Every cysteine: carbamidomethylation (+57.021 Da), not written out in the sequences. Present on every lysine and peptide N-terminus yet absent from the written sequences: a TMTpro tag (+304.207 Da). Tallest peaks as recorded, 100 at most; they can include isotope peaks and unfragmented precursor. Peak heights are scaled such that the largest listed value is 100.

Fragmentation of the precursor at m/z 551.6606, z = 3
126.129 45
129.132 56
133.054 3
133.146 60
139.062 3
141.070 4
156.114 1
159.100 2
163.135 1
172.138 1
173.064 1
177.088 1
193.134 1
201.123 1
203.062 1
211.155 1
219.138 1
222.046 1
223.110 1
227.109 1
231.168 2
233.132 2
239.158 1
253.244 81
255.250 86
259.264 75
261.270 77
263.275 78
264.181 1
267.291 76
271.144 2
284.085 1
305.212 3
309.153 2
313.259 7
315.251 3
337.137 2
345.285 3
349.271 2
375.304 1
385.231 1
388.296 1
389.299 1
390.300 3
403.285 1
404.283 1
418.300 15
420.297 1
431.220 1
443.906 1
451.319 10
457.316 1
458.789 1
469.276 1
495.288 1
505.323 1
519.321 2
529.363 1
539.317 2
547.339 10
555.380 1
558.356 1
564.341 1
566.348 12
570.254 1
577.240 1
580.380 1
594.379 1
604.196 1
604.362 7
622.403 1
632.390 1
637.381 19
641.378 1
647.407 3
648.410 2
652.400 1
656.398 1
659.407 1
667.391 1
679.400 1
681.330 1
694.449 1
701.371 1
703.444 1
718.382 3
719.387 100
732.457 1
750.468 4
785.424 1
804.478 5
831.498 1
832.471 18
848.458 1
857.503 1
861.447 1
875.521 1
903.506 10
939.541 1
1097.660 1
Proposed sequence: LEGDLALADK (confident)
Chemical formula: C61[13C]14H127N13[15N]4O23 | Monoisotopic mass: 1651.9642 Da | Error: -2.5 ppm | Intensity explained: 40% | Bonds covered: 9 of 9 | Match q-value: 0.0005 | Protein: Protein AHNAK2 isoform X2 (Ahnak2, A0A9J7FZR3) | Protein's organism: Cricetulus griseus
What each peak is:
451.319: y1
566.348: y2
637.381: y3
750.468: y4
418.300: b1
547.339: b2
604.362: b3
719.387: b4
832.471: b5
903.506: b6
732.457: y4-18
804.478: y5-17
458.789: y6-18^2
701.371: b4-18
390.300: a1
305.212: tag ion
126.129: reporter
129.132: reporter
133.146: reporter

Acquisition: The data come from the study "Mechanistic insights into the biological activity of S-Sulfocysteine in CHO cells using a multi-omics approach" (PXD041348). The sample was obtained from Cricetulus griseus. The sample: run type: fraction series; strain: CHO-K1 GS; material: cells; extract: tryptic peptides, high pH reversed-phase fraction; fraction: fraction 2. The digest was prepared with trypsin. The experiment used timsTOF Pro as its mass spectrometer.